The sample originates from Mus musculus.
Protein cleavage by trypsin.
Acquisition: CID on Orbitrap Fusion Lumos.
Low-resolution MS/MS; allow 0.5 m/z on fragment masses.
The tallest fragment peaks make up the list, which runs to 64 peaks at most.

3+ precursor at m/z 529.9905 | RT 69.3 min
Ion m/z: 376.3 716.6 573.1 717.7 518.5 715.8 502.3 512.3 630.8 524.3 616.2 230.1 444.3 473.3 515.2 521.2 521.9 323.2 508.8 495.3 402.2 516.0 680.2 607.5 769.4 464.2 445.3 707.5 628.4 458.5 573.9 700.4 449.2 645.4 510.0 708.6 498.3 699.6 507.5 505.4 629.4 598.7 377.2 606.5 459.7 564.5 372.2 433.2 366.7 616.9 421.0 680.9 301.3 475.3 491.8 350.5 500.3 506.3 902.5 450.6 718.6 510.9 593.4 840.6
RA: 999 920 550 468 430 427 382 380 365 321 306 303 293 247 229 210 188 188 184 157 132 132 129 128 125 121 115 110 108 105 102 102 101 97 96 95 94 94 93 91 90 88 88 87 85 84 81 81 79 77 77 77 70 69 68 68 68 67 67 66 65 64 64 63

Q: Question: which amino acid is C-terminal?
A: K = lysine.

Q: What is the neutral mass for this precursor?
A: 1586.950 Da; that is (m/z − 1.00728) times 3.

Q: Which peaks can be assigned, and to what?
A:
a1 301.3
y1 376.3
y1 M+1 377.2
b2 444.3
b2 M+1 445.3
y8++ 508.8
parent-H2O+++ 524.3
y9++ 573.1
y3-NH3 628.4
y10++ 630.8
y3 645.4
b5 700.4
y4 716.6
y4 M+1 717.7

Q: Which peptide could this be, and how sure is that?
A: [TMT6plex]-VDQGAATALRK[TMT6plex]
Estimated confidence: 99%
Could also be: none

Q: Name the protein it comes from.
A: Golgin subfamily A member 5 (Golga5, Q9QYE6), residues 18 to 28.

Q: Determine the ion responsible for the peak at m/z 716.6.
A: m/z 716.6: y4, the last 4 residues (ALRK), charge 1+.

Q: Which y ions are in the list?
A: y1, y3, y4, y8, y9 and y10.